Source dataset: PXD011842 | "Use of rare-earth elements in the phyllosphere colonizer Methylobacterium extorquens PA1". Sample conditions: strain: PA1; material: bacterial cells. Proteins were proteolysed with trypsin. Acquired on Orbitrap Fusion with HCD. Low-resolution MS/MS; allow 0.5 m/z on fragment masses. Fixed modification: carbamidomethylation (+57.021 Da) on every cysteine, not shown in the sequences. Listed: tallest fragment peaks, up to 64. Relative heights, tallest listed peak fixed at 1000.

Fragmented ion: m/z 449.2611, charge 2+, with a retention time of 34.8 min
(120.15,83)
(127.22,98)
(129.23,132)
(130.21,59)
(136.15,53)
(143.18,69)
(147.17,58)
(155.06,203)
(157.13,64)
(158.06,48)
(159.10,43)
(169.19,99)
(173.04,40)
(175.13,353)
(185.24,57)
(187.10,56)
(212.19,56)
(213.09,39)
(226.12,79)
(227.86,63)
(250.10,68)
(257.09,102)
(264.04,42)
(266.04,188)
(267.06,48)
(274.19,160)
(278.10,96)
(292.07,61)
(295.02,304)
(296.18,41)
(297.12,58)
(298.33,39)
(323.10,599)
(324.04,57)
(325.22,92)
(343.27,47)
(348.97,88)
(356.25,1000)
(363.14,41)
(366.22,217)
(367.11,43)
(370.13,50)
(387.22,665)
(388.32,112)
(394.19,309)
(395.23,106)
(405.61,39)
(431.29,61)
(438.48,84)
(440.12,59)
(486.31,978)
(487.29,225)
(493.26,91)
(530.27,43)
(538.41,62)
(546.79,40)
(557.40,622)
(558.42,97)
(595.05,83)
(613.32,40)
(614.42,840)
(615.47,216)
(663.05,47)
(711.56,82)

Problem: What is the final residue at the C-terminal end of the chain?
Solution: R, that is, arginine.

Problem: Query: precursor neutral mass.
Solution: A neutral mass of 896.508 Da follows from (m/z − 1.00728) × 2.

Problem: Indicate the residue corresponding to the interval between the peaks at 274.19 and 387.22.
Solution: Measured gap 113.03 versus residue mass 113.08: a match to leucine or isoleucine (L/I).

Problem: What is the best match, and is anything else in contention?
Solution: EGPGAVLVR
How sure: 0.99

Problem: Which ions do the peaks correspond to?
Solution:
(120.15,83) ?
(127.22,98) ?
(129.23,132) ?
(130.21,59) ?
(136.15,53) ?
(143.18,69) ?
(147.17,58) ?
(155.06,203) ?
(157.13,64) y1-H2O
(158.06,48) ?
(159.10,43) ?
(169.19,99) b2-H2O
(173.04,40) ?
(175.13,353) y1
(185.24,57) ?
(187.10,56) b2
(212.19,56) ?
(213.09,39) ?
(226.12,79) ?
(227.86,63) ?
(250.10,68) ?
(257.09,102) y2-NH3
(264.04,42) ?
(266.04,188) b3-H2O
(267.06,48) ?
(274.19,160) y2
(278.10,96) ?
(292.07,61) ?
(295.02,304) ?
(296.18,41) ?
(297.12,58) ?
(298.33,39) ?
(323.10,599) b4-H2O
(324.04,57) ?
(325.22,92) ?
(343.27,47) ?
(348.97,88) ?
(356.25,1000) y7²⁺
(363.14,41) ?
(366.22,217) ?
(367.11,43) ?
(370.13,50) ?
(387.22,665) y3
(388.32,112) y3 13C
(394.19,309) b5-H2O
(395.23,106) b5-H2O 13C
(405.61,39) ?
(431.29,61) ?
(438.48,84) ?
(440.12,59) ?
(486.31,978) y4
(487.29,225) y4 13C
(493.26,91) b6-H2O
(530.27,43) ?
(538.41,62) ?
(546.79,40) ?
(557.40,622) y5
(558.42,97) y5 13C
(595.05,83) ?
(613.32,40) ?
(614.42,840) y6
(615.47,216) y6 13C
(663.05,47) ?
(711.56,82) y7

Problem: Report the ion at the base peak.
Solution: m/z 356.25 represents y7²⁺, namely the last 7 residues (PGAVLVR), charge 2+.

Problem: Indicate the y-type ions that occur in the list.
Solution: y1, y2, y3, y4, y5, y6 and y7.

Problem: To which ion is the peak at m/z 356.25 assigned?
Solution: That's y7²⁺ at m/z 356.25, in other words the last 7 residues (PGAVLVR), charge 2+.

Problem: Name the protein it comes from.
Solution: Dihydroorotase (pyrC, B7KW99), residues 19 to 27.